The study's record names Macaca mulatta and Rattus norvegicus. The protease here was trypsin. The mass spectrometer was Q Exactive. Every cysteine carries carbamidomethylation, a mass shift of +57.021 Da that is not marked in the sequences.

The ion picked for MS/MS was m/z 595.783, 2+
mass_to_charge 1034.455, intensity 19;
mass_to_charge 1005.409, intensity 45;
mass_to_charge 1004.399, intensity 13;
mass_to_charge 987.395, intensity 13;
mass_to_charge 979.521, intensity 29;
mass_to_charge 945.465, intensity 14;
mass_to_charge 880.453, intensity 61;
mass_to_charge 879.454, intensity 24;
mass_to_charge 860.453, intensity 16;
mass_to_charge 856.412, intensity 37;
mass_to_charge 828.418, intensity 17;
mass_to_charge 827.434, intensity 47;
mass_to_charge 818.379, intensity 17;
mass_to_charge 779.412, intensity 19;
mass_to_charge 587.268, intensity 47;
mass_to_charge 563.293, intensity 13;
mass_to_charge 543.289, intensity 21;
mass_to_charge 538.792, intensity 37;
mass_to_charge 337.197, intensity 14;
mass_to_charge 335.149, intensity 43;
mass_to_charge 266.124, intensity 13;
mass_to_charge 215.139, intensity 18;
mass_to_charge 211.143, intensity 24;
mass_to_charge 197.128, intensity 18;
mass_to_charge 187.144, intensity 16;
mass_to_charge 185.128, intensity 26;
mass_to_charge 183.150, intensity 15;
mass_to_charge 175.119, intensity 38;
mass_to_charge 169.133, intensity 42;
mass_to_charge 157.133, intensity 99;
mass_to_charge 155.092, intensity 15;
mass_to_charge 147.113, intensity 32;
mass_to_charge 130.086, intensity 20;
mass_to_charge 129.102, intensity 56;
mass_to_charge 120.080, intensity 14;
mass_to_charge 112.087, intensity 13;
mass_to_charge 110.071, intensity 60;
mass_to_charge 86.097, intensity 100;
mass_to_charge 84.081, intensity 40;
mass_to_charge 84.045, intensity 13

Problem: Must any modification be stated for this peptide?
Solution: No reportable modification.

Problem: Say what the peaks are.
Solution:
  175.119 y1+
  335.149 y2+
  818.379 y7+
  1034.455 y9+
  543.289 b5+
  856.412 b8+
  828.418 a8+
  587.268 p-NH3++
  84.045 Imm-E-H2O
  86.097 Imm-L/I
  112.087 Imm-R-NH3

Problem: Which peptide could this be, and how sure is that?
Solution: RSEGLPSECR (firm, 99%)

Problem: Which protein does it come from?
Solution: Homeodomain-only protein (Hopx, Q78ZR5, Rattus norvegicus), residues 60 to 69 (other genes whose proteins hold it: 1).